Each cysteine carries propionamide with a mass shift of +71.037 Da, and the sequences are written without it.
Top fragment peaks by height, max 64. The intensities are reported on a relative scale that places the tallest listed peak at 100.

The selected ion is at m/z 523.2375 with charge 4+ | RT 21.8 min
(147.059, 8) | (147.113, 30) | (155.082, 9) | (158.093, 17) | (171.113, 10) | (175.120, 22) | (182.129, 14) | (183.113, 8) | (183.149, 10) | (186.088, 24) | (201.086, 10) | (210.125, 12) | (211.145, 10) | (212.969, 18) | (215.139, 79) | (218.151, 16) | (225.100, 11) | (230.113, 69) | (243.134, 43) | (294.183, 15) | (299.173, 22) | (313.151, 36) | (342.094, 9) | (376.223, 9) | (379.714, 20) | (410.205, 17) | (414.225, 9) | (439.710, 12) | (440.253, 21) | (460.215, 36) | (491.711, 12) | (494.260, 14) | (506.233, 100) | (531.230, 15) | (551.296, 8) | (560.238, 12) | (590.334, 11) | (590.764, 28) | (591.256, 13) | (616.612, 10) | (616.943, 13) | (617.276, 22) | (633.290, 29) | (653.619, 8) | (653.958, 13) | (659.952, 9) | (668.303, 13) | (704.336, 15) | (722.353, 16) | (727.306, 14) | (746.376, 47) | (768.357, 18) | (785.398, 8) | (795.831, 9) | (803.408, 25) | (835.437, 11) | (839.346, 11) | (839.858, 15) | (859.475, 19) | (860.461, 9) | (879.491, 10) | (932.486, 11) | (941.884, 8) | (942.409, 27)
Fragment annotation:
y1 +K: 147.113
y2 +A: 218.151
y4 +SA: 376.223
y8: 768.357
y9 +C: 942.409
y11(2+) +TH: 590.764
y14(2+) +ASD: 727.306
y15(2+) +H: 795.831
y16(2+) +S: 839.346
y18(3+) +AV: 616.612
b2 +LE: 243.134
b10(2+): 506.233
y10-H2O(2+): 531.230
a2: 215.139
int(SAA): 230.113
y18(3+)+i: 616.943
y18(3+)+2i: 617.276
ID: LEAVSHASDTHCGYGDSAAK (99%)
Elemental formula: C86H132N26O33S; Theoretical neutral mass: 2088.9171 Da; Cleavages seen: 11 of 19; Protein match: Adenylyl cyclase-associated protein 1 (CAP1, Q3SYV4); Protein positions: 18-37; Species: Bos taurus; Neutral mass: 2088.921 Da

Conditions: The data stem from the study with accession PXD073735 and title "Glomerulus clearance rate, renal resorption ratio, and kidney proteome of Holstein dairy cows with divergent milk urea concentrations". This one is from Bos taurus. Recorded for this sample: strain: German Holstein; material: kidney cortex and medulla; medium: total mixed ration, 15% crude protein. The protein sample was treated with trypsin for digestion. Acquisition instrument: Q Exactive HF.